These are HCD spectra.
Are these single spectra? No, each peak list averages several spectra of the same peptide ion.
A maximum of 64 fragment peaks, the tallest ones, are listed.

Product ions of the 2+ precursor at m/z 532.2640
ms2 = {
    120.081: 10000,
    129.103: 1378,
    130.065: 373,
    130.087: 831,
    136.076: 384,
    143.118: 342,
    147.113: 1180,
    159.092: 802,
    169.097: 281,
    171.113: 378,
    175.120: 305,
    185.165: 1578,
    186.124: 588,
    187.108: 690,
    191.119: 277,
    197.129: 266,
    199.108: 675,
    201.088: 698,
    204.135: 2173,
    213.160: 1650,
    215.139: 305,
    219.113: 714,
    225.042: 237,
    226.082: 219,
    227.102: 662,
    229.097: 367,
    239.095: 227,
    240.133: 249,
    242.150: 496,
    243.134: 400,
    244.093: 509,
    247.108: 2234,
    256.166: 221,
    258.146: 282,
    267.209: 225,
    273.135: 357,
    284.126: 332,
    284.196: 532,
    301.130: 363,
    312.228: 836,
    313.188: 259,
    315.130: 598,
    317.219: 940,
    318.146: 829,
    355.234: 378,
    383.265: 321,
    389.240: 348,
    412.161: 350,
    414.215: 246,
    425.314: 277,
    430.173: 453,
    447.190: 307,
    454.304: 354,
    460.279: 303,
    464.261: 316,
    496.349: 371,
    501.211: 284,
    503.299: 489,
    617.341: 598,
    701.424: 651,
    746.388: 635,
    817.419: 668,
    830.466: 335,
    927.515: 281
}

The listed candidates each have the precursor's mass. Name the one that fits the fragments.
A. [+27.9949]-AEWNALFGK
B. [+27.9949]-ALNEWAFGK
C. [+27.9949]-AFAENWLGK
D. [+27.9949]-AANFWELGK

[+27.9949]-AFAENWLGK, candidate C. Per candidate, the matched b and y ions number 2 for A, 2 for B, 10 for C and 3 for D.

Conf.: 99%
Marked peaks: 120.081 -> F immonium, 129.103 -> y(1)-H2O, 130.087 -> y(1)-NH3, 143.118 -> internal LG-CO, 147.113 -> y(1), 159.092 -> W immonium, 171.113 -> internal LG, 186.124 -> y(2)-H2O, 187.108 -> y(2)-NH3, 201.088 -> internal AE, 204.135 -> y(2), 219.113 -> a(2), 226.082 -> internal EN-H2O, 229.097 -> b(2)-H2O, 244.093 -> internal EN, 247.108 -> b(2), 273.135 -> internal NW-CO, 301.130 -> internal NW, 315.130 -> internal AEN, 317.219 -> y(3), 318.146 -> b(3), 412.161 -> internal ENW-H2O, 414.215 -> internal NWL, 430.173 -> internal ENW, 447.190 -> b(4), 501.211 -> internal AENW, 503.299 -> y(4), 617.341 -> y(5), 746.388 -> y(6), 817.419 -> y(7)